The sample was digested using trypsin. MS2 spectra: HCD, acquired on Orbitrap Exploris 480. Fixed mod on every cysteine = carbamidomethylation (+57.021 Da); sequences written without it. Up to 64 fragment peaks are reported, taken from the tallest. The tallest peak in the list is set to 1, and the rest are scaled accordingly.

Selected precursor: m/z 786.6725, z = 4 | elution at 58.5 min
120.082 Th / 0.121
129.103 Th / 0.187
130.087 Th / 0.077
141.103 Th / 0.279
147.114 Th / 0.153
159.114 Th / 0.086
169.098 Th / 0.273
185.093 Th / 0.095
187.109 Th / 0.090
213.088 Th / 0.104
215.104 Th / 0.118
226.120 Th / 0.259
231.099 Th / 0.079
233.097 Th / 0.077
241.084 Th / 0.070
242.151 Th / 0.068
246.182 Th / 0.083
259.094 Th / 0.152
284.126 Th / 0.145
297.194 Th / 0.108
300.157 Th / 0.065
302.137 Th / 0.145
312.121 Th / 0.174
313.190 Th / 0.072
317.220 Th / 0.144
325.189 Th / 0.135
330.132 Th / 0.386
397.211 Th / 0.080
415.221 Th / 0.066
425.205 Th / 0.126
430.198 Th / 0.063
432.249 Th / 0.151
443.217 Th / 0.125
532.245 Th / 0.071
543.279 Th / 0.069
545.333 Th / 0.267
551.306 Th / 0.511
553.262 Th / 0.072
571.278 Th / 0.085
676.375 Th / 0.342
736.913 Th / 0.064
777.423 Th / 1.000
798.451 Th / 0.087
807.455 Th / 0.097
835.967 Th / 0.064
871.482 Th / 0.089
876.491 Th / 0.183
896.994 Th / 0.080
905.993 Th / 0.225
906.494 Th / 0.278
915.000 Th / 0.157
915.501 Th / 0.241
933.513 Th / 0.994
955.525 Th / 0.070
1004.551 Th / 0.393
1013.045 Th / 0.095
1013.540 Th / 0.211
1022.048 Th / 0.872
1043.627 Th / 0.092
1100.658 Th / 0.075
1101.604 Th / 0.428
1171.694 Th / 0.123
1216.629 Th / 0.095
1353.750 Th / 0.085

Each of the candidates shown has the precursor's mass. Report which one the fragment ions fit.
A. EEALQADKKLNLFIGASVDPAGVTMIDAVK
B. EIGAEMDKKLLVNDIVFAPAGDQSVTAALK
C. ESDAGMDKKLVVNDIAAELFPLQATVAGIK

Pick A, EEALQADKKLNLFIGASVDPAGVTMIDAVK.

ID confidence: 99%
Ion assignments: y1 = 147.114, y2 = 246.182, y3 = 317.220, y3²⁺ = 159.114, y4 = 432.249, y5 = 545.333, y6 = 676.375, y7 = 777.423, y8 = 876.491, y9 = 933.513, y10 = 1004.551, y11 = 1101.604, y11²⁺ = 551.306, y12 = 1216.629, b2 = 259.094, b3 = 330.132, b4 = 443.217, b5 = 571.278, b9 = 1013.540, b12 = 1353.750, b14²⁺ = 807.455, b15²⁺ = 835.967, b16²⁺ = 871.482, b17²⁺ = 915.000, b19²⁺ = 1022.048, y1-H2O = 129.103, y1-NH3 = 130.087, y4-NH3 = 415.221, y9-H2O = 915.501, b2-H2O = 241.084, b3-H2O = 312.121, b4-H2O = 425.205, b5-H2O = 553.262, b14-H2O²⁺ = 798.451, b17-H2O²⁺ = 905.993, b17-NH3²⁺ = 906.494, b18-H2O²⁺ = 955.525, b19-H2O²⁺ = 1013.045, a2 = 231.099, a3 = 302.137, a5 = 543.279, PA-CO internal = 141.103, PA internal = 169.098, DP-CO internal = 185.093, SV internal = 187.109, DP internal = 213.088, VD internal = 215.104, PAG internal = 226.120, TM internal = 233.097, LQ internal = 242.151, DPA internal = 284.126, IDA internal = 300.157, ALQ internal = 313.190, PAGV internal = 325.189, immonium F = 120.082